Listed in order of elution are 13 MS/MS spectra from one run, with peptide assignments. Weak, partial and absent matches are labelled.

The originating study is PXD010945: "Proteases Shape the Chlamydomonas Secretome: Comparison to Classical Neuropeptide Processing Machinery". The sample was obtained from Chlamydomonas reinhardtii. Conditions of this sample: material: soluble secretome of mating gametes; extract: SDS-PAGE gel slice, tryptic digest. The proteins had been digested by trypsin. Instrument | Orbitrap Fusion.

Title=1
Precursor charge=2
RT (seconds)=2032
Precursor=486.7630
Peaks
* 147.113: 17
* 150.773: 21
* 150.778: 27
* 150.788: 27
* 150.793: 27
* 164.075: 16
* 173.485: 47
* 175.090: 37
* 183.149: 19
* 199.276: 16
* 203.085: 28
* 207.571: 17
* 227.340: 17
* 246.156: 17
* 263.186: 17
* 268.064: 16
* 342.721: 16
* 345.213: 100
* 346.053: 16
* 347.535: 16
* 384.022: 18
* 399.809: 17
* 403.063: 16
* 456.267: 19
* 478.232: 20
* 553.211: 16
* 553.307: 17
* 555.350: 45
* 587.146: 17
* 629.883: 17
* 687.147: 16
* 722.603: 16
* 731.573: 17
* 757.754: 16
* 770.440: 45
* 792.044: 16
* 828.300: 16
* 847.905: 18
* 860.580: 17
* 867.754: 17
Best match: MASQPIPTK
Est. probability: 0.98
Fragment annotation: 147.11 = y1 | 175.09 = a2 | 203.09 = b2 | 345.21 = y3 | 555.35 = y5 | 770.44 = y7

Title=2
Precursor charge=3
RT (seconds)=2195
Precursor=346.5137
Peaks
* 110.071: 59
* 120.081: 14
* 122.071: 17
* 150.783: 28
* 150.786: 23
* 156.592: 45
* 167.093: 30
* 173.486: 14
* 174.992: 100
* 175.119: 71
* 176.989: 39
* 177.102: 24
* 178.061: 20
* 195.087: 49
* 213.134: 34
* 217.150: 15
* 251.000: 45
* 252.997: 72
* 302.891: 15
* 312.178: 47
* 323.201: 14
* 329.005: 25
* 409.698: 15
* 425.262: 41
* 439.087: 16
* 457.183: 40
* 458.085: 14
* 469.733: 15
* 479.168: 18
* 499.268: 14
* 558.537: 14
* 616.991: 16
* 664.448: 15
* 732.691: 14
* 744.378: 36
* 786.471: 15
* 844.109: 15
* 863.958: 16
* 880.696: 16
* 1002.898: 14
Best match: VGHGFDLHR
Est. probability: 0.99
Fragment annotation: 110.07 = Imm-H | 120.08 = Imm-F | 156.59 = y2(2+) | 175.12 = y1 | 213.13 = y3(2+) | 312.18 = y2 | 425.26 = y3 | 457.18 = HGFD internal | 469.73 = y8(2+) | 744.38 = y6

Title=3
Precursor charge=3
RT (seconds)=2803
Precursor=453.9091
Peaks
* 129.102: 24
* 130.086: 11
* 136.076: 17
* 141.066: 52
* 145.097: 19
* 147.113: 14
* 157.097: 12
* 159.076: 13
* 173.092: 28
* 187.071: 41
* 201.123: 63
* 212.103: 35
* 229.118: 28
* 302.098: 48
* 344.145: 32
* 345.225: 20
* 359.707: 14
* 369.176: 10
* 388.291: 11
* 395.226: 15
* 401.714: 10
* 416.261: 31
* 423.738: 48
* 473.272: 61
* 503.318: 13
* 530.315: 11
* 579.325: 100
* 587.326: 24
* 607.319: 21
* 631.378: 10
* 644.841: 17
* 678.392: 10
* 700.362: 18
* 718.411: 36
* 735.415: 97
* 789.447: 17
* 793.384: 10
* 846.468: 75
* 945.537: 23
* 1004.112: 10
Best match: ADDLVGASQDKLK
Est. probability: 0.99
Fragment annotation: 129.10 = y1-H2O | 130.09 = y1-NH3 | 147.11 = y1 | 157.10 = VG internal | 159.08 = a2 | 187.07 = b2 | 201.12 = DL-CO internal | 229.12 = DL internal | 302.10 = b3 | 344.15 = DDL internal | 359.71 = y6(2+) | 388.29 = y3 | 395.23 = y7(2+) | 423.74 = y8(2+) | 473.27 = y9(2+) | 503.32 = y4 | 587.33 = y11(2+) | 631.38 = y5 | 644.84 = y12(2+) | 718.41 = y6 | 789.45 = y7 | 846.47 = y8 | 945.54 = y9

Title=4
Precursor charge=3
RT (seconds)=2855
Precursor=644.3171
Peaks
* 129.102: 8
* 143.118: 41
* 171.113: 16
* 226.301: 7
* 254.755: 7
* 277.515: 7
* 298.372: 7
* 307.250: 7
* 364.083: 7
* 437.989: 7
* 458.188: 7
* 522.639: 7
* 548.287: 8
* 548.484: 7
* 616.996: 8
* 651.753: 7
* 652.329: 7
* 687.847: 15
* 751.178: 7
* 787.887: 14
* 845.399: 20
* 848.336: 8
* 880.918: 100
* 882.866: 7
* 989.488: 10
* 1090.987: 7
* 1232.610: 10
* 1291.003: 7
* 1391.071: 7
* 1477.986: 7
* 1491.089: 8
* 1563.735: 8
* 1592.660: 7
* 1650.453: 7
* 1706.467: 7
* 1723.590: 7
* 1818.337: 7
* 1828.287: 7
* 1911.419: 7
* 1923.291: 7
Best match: AVADEAAADKATAEQAAAEK
Est. probability: 0.90
Fragment annotation: 129.10 = y1-H2O | 143.12 = a2 | 171.11 = b2 | 652.33 = y13(2+) | 687.85 = y14(2+) | 787.89 = y16(2+) | 845.40 = y17(2+) | 880.92 = y18(2+) | 989.49 = y10 | 1232.61 = y12

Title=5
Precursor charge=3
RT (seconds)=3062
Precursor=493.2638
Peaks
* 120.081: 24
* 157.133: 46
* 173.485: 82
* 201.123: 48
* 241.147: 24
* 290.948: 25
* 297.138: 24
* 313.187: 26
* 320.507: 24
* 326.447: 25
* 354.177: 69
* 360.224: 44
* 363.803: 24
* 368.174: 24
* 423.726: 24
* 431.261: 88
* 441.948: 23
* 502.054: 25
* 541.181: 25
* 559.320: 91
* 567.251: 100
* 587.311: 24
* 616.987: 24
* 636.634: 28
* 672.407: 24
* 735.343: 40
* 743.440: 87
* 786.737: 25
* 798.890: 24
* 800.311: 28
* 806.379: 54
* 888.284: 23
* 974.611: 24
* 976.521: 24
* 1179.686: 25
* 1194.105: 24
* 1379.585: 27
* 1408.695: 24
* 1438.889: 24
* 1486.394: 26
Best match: DLSHNPAALQAAAAK
Est. probability: 0.90
Fragment annotation: 201.12 = a2 | 313.19 = ALQ internal | 354.18 = NPAA internal | 360.22 = y4 | 368.17 = b7(2+) | 431.26 = y5 | 559.32 = y6 | 567.25 = b5 | 672.41 = y7 | 735.34 = b7 | 743.44 = y8 | 806.38 = b8

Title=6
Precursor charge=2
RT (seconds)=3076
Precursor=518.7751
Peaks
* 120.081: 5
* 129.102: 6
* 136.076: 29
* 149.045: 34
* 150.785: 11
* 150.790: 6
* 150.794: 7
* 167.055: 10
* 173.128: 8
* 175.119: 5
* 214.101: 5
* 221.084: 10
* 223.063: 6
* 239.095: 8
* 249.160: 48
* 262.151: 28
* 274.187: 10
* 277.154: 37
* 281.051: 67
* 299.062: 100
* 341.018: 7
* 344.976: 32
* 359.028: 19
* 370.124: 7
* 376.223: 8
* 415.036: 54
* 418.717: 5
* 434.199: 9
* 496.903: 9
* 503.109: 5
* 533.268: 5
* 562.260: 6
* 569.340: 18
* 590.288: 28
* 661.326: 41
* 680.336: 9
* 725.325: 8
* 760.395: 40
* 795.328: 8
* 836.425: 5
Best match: LYVAGVGDSR
Est. probability: 0.99
Fragment annotation: 136.08 = Imm-Y | 175.12 = y1 | 249.16 = a2 | 262.15 = y2 | 277.15 = b2 | 376.22 = b3 | 434.20 = y4 | 533.27 = y5 | 590.29 = y6 | 661.33 = y7 | 760.40 = y8

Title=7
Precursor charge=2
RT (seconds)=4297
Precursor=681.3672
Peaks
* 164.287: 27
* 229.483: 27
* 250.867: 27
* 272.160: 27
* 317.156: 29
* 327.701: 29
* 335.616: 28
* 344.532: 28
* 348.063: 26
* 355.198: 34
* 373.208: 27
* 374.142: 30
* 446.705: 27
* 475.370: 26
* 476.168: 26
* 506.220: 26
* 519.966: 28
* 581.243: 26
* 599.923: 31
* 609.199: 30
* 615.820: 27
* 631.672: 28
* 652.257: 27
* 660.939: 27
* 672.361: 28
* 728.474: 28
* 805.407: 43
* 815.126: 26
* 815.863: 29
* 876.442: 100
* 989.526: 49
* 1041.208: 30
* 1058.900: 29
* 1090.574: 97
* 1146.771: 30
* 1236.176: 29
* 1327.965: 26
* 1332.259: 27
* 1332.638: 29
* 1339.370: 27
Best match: TGITLANATLDGSK
Est. probability: 0.90
Fragment annotation: 272.16 = b3 | 355.20 = b4-H2O | 373.21 = b4 | 672.36 = parent-H2O(2+) | 805.41 = y8 | 876.44 = y9 | 989.53 = y10 | 1090.57 = y11

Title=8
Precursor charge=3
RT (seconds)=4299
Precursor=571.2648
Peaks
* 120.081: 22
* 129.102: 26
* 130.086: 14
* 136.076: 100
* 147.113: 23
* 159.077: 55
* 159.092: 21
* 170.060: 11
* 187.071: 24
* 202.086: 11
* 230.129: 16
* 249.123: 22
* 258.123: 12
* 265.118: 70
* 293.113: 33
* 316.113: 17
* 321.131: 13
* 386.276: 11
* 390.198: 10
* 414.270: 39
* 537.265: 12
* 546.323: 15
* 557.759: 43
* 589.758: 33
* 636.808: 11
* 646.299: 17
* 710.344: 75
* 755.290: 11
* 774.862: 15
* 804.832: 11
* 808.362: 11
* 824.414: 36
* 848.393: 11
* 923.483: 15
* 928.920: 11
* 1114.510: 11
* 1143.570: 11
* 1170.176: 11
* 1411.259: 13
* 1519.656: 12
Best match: YEFEGYVYDKDGVK
Est. probability: 0.99
Fragment annotation: 120.08 = Imm-F | 129.10 = y1-H2O | 130.09 = y1-NH3 | 136.08 = Imm-Y | 147.11 = y1 | 159.08 = EG-CO internal | 187.07 = EG internal | 265.12 = a2 | 293.11 = b2 | 546.32 = y5 | 636.81 = y11(2+) | 710.34 = y12(2+) | 774.86 = y13(2+) | 824.41 = y7 | 923.48 = y8 | 1143.57 = y10

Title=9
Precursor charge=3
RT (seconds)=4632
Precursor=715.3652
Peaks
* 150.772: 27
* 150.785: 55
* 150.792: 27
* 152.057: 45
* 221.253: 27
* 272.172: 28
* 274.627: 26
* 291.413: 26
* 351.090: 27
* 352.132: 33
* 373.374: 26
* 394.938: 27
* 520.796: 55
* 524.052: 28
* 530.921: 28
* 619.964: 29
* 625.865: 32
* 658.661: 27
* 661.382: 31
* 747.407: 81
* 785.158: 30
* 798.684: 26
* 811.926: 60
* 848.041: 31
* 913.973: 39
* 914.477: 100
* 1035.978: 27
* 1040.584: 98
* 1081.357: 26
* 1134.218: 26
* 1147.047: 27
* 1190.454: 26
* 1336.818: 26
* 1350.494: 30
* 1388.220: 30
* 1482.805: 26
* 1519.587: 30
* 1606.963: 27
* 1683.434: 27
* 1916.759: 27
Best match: GLM(ox)GFEGDAPLPASAVNTKPR
Est. probability: 0.90
Fragment annotation: 272.17 = y2 | 352.13 = M(ox)GF internal | 520.80 = y10(2+) | 625.87 = y12(2+) | 658.66 = y19(3+) | 661.38 = y13(2+) | 747.41 = y15(2+) | 811.93 = y16(2+) | 913.97 = y18(2+) | 1040.58 = y10

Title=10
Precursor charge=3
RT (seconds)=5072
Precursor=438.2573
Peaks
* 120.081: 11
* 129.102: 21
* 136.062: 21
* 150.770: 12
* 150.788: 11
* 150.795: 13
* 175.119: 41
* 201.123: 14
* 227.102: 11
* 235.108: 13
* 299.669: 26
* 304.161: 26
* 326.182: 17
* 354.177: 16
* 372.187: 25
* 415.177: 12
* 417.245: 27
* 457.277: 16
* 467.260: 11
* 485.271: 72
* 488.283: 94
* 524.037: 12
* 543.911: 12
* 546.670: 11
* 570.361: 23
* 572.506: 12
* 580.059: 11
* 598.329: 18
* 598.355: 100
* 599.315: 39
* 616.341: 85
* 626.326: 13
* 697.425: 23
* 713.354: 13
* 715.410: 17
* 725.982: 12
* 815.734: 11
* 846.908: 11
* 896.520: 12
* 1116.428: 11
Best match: KGADILVQALER
Est. probability: 0.99
Fragment annotation: 120.08 = b3-H2O(2+) | 175.12 = y1 | 299.67 = y5-H2O(2+) | 304.16 = y2 | 354.18 = b4-H2O | 372.19 = b4 | 417.25 = y3 | 457.28 = a5 | 467.26 = b5-H2O | 485.27 = b5 | 488.28 = y4 | 570.36 = a6 | 598.33 = y5-H2O | 598.36 = b6 | 599.32 = y5-NH3 | 616.34 = y5 | 697.43 = b7 | 715.41 = y6 | 896.52 = b9

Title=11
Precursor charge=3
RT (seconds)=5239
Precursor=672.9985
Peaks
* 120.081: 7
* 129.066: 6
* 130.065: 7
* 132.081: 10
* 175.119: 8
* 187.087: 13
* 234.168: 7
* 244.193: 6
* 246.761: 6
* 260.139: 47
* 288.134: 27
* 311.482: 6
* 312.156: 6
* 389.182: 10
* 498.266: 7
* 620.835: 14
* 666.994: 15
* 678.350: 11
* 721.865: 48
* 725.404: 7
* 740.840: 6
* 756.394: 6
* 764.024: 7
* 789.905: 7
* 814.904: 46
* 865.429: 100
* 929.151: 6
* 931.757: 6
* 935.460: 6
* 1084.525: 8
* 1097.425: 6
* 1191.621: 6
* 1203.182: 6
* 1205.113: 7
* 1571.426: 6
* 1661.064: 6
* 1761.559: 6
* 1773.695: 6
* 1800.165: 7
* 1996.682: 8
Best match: TWTWSDVEVTGTRPPER
Est. probability: 0.90
Fragment annotation: 175.12 = y1 | 260.14 = a2 | 288.13 = b2 | 389.18 = b3 | 498.27 = y4 | 620.84 = y11(2+) | 666.99 = parent-H2O(3+) | 678.35 = y12(2+) | 721.87 = y13(2+) | 814.90 = y14(2+) | 865.43 = y15(2+)

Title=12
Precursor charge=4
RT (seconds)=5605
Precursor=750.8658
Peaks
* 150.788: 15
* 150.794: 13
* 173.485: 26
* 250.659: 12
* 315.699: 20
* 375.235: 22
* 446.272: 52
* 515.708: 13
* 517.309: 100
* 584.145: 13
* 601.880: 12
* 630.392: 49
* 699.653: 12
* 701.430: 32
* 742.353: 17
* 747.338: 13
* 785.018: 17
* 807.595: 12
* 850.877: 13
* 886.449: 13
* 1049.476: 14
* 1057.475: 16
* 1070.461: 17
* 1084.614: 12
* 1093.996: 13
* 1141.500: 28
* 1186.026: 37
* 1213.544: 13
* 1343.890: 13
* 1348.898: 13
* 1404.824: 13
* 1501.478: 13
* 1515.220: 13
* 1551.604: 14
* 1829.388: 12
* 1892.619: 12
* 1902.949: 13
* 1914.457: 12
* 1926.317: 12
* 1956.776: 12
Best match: EGVTGFHM(ox)GALNPDKLDEADADALAATVR
Est. probability: 0.60
Fragment annotation: 315.70 = y6(2+) | 375.24 = y3 | 446.27 = y4 | 517.31 = y5 | 630.39 = y6 | 701.43 = y7 | 1057.48 = b20(2+) | 1141.50 = b22-H2O(2+) | 1186.03 = b23(2+)

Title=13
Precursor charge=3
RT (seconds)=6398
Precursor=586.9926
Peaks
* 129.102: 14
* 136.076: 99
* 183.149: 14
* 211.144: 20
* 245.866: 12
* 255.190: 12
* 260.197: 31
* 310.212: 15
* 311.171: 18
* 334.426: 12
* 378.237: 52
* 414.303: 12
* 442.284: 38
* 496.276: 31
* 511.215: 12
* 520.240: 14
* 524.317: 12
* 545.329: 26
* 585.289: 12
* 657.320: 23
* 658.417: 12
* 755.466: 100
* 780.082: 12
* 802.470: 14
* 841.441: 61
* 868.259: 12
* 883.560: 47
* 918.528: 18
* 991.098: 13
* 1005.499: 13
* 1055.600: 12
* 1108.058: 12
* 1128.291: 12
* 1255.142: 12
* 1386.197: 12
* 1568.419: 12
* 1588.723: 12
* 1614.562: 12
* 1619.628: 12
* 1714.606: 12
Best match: KEGGLGDLAYPLVADLK
Est. probability: 0.90
Fragment annotation: 129.10 = y1-H2O | 136.08 = Imm-Y | 183.15 = PL-CO internal | 211.14 = PL internal | 260.20 = y2 | 310.21 = PLV internal | 378.24 = y7(2+) | 496.28 = PLVAD internal | 545.33 = y5 | 657.32 = b7 | 658.42 = y6 | 755.47 = y7 | 841.44 = b9 | 918.53 = y8